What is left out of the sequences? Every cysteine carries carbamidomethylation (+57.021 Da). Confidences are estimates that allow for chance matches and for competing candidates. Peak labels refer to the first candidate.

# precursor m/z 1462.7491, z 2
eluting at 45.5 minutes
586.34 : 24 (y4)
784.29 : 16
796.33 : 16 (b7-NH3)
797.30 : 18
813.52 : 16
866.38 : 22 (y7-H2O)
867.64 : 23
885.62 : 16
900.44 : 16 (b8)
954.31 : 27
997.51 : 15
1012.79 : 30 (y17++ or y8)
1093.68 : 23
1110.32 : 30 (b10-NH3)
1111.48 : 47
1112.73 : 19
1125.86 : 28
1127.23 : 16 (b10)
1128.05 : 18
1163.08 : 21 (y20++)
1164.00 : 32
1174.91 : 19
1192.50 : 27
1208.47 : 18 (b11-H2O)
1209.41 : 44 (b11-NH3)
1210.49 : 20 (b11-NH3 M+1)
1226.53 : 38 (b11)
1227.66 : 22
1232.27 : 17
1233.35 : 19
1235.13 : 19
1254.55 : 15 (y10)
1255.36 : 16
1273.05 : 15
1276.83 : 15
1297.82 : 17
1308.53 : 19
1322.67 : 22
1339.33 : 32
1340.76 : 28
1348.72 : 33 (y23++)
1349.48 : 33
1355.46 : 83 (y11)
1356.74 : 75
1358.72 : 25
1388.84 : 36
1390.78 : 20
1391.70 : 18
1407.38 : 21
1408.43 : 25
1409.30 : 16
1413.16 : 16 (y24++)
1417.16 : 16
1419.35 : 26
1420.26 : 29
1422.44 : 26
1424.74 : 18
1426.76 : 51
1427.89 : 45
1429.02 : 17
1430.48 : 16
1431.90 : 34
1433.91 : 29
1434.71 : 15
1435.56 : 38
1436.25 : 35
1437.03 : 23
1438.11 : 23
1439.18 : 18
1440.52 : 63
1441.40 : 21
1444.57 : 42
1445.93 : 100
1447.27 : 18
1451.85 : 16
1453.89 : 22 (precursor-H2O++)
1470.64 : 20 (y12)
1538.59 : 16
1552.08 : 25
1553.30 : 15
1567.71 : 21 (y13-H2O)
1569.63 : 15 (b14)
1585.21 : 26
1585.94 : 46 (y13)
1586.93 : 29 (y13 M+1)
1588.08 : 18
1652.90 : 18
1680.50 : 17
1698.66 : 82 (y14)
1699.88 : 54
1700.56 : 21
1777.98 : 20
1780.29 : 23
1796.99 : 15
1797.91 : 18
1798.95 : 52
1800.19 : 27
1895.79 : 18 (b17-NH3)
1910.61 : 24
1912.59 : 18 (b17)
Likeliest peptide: VENQENVSNLVIDDTELKQVAYIYK - confident
PTMs: none
Theoretical neutral mass: 2923.4815 Da
Error: +0.7 ppm
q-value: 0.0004
Protein match: Adenylyl cyclase-associated protein 1 (Cap1, P40124)
Location: 330-354
Taxon: Mus musculus
Precursor neutral mass: 2923.484 Da
Residues the ladder does not order: N3-E5, N6-S8, N9-L10, E16-L17, K18-A21, Y22-K25

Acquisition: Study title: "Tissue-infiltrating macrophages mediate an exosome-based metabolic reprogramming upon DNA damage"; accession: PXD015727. Organism(s): Mus musculus. Recorded for this sample: run type: fraction series; material: bone marrow-derived macrophage conditioned medium; medium: serum-free medium; time: 24 hours culture; extract: SDS-PAGE gel slices, in-gel trypsin digest. Cleavage enzyme: trypsin. Recorded on LTQ Orbitrap. MS2 resolution: low (0.5 m/z tolerance).